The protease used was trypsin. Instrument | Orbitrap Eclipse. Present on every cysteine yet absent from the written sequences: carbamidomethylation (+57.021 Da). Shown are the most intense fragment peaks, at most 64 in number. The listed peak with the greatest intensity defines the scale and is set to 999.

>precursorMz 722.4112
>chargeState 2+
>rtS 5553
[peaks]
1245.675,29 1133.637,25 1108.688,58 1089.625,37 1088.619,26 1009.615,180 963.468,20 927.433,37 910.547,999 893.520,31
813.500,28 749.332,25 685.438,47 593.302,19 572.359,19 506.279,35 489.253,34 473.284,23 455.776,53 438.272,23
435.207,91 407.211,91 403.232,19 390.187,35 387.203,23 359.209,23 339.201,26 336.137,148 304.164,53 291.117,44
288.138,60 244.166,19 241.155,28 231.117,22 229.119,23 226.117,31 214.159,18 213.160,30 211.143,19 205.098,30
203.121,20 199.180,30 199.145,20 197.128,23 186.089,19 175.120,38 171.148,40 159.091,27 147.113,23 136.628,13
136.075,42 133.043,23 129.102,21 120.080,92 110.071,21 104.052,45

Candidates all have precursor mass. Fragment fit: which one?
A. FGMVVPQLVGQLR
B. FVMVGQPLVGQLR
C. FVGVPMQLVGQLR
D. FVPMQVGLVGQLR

Option A, FGMVVPQLVGQLR.

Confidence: 0.99
Marked peaks: 910.547 -> y8+, 1009.615 -> y9+, 336.137 -> b3+, 120.080 -> F immonium, 435.207 -> b4+, 407.211 -> a4+, 288.138 -> int(GMV), 1108.688 -> y10+, 455.776 -> y8++, 685.438 -> y6+, 104.052 -> M immonium, 171.148 -> int(VV-CO), 175.120 -> y1+, 226.117 -> int(PQ), 893.520 -> y8-NH3+, 213.160 -> int(LV), 205.098 -> b2+, 813.500 -> y7+, 339.201 -> int(PQL), 197.128 -> int(VP), 438.272 -> int(VPQL), 473.284 -> y4+, 231.117 -> int(MV), 203.121 -> int(MV-CO), 199.145 -> int(VV), 572.359 -> y5+, 186.089 -> int(GQ)